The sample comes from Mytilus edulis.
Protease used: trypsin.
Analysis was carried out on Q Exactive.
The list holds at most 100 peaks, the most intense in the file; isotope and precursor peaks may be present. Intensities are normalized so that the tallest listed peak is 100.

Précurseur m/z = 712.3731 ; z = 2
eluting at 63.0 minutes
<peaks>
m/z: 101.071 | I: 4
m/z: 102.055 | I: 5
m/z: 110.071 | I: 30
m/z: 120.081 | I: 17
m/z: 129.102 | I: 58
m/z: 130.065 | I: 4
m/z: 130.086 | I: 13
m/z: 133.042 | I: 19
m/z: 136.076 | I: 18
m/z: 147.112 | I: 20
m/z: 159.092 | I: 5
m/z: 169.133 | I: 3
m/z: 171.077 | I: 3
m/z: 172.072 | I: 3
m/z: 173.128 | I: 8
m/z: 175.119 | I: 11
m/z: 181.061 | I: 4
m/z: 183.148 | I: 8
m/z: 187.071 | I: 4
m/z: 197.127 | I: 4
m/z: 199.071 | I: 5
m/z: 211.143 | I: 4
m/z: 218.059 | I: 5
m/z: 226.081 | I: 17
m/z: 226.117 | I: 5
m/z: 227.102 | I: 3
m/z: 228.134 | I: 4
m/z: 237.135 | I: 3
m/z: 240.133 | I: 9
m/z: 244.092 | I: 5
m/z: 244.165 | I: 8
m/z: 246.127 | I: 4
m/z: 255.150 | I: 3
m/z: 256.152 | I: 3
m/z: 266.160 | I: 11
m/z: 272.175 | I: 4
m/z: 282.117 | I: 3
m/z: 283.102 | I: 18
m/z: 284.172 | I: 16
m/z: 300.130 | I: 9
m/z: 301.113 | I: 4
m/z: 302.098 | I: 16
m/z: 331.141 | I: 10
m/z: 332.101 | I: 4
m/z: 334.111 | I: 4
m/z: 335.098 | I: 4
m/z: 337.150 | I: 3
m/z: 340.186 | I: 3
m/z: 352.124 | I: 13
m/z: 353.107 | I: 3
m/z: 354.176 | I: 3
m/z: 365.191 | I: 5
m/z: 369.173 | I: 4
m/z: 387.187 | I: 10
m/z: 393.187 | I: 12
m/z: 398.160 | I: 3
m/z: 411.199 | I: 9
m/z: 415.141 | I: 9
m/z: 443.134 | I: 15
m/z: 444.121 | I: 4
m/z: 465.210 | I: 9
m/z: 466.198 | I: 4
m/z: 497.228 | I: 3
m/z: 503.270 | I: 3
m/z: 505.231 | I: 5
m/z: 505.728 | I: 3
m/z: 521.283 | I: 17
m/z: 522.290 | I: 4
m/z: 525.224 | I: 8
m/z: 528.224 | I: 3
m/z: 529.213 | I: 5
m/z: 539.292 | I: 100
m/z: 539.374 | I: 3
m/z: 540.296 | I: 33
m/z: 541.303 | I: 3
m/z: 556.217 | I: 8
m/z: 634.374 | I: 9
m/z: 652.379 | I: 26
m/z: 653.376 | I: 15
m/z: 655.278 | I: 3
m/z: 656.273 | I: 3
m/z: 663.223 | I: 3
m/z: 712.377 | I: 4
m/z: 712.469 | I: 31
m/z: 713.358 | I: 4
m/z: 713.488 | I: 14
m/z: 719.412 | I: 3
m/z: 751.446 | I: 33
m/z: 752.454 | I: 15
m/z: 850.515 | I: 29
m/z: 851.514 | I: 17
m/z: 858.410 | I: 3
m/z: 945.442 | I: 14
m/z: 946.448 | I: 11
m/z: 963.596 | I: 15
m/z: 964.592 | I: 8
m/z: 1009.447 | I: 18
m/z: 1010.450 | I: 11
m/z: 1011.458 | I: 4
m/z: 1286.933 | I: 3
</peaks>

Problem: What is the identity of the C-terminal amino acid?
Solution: The residue is lysine (K).

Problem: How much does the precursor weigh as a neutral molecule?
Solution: (m/z − 1.00728) × 2 = 1422.732 Da.

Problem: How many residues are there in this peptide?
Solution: Its length is 13 residues.

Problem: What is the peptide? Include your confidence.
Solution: ENGC(cam)LVVLPGTHK [0.99]

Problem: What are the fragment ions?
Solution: 102.06 is a1, 110.07 is immonium H, 129.10 is y1-H2O, 130.09 is y1-NH3, 133.04 is immonium C(cam), 147.11 is y1, 172.07 is internal NG, 183.15 is internal LP-CO, 211.14 is internal LP, 218.06 is internal GC(cam), 226.08 is b2-H2O, 244.09 is b2, 266.16 is y2-H2O, 283.10 is b3-H2O, 284.17 is y2, 301.11 is b3, 331.14 is internal GC(cam)L, 332.10 is internal NGC(cam), 393.19 is internal PGTH, 443.13 is b4-H2O, 444.12 is b4-NH3, 521.28 is y5-H2O, 522.29 is y5-H2O iso1, 539.29 is y5, 540.30 is y5 iso1, 541.30 is y5 iso2, 556.22 is b5-H2O, 634.37 is y6-H2O, 652.38 is y6, 655.28 is b6-H2O, 656.27 is b6-NH3, 751.45 is y7, 752.45 is y7 iso1, 850.52 is y8, 851.51 is y8 iso1, 963.60 is y9, 964.59 is y9 iso1

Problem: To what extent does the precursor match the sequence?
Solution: Taking 712.3717 as the calculated m/z, the error equals +1.9 ppm.

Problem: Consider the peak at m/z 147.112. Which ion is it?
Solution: m/z 147.112: y1, the last residue (K), charge 1+.

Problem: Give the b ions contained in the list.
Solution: b2 and b3.

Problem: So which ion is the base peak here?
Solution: The ion y5 accounts for m/z 539.292: the last 5 residues (PGTHK), charge 1+.